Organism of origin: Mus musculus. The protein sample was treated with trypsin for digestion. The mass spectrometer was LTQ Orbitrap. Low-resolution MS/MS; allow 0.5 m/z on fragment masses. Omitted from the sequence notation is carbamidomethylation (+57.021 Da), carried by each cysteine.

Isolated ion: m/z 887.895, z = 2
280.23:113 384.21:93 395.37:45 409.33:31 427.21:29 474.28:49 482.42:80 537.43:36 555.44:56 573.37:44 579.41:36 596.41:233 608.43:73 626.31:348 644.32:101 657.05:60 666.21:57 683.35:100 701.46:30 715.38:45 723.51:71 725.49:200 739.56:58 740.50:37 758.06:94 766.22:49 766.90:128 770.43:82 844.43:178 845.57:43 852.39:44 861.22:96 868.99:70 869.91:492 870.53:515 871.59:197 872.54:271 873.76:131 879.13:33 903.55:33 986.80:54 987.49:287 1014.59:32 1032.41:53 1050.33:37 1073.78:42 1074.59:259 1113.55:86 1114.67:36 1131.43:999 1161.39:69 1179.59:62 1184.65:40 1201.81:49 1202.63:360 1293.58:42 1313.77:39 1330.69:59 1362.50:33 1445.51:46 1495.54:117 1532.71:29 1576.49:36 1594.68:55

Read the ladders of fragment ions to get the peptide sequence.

Precursor m/z 887.895 at 2+ works out to 1773.775 Da neutral mass.

The y series is read from the C-terminus and starts from water plus a proton (19.018):
y2 280.23: +261.21 = possibly C(+57.02) + T, or F + N, or M(+15.99) + N (order not shown)
y3 395.37: +115.14 = D
y4 482.42: +87.05 = S
y5 596.41: +113.99 = N
y6 725.49: +129.08 = E
y7 872.54: +147.05 = F
y8 987.49: +114.95 = D
y9 1074.59: +87.10 = S
y10 1131.43: +56.84 = G
y11 1202.63: +71.20 = A
y12 1330.69: +128.06 = K/Q
y14 1532.71: +202.02 = possibly A + M, or D + S, or T + T (order not shown)
Whole peptide (MH+) minus the last y ion: 242.07 = possibly E + L/I, or K/Q + N (order not shown)

For the b series, read from the N-terminus and start from a proton (1.007):
b 573.37: +572.36 = unidentified residues
b 644.32: +70.95 = A
b 701.46: +57.14 = G
b 903.55: +202.09 = possibly A + M, or D + S, or T + T (order not shown)
b 1050.33: +146.78 = F
b 1179.59: +129.26 = E
b 1293.58: +113.99 = N
b 1495.54: +201.96 = possibly A + M, or D + S, or T + T (order not shown)
b 1594.68: +99.14 = V
Gap from the last b ion to MH+ - H2O: 162.09 = unidentified residues

The steps fix [242.07][202.02](K/Q)AGSDFENSDV[162.09], where a mass stands for residues that they leave open.

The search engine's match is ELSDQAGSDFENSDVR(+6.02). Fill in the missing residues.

EL accounts for the 242.07 gap (calc. 242.127).
SD accounts for the 202.02 gap (calc. 202.059).
R(+6.02) accounts for the 162.09 gap (calc. 162.121).
Whole peptide: calculated 1773.775 Da, measured 1773.775.

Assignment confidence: 99%
Fragment matches: y2 = 280.23, y3 = 395.37, b4-H2O = 427.21, y4 = 482.42, b5-H2O = 555.44, b5 = 573.37, y5-NH3 = 579.41, y5 = 596.41, b6-H2O = 626.31, b6 = 644.32, b7-H2O = 683.35, b7 = 701.46, y13++ = 723.51, y6 = 725.49, y14-H2O++ = 758.06, y14++ = 766.90, b8-H2O = 770.43, y7 = 872.54, p-H2O++ = 879.13, b9 = 903.55, y8 = 987.49, b10-H2O = 1032.41, b10 = 1050.33, y9 = 1074.59, y10-H2O = 1113.55, y10 = 1131.43, b11 = 1179.59, y11-H2O = 1184.65, y11 = 1202.63, b12 = 1293.58, y12-NH3 = 1313.77, y12 = 1330.69, b13-H2O = 1362.50, b14 = 1495.54, y14 = 1532.71, b15 = 1594.68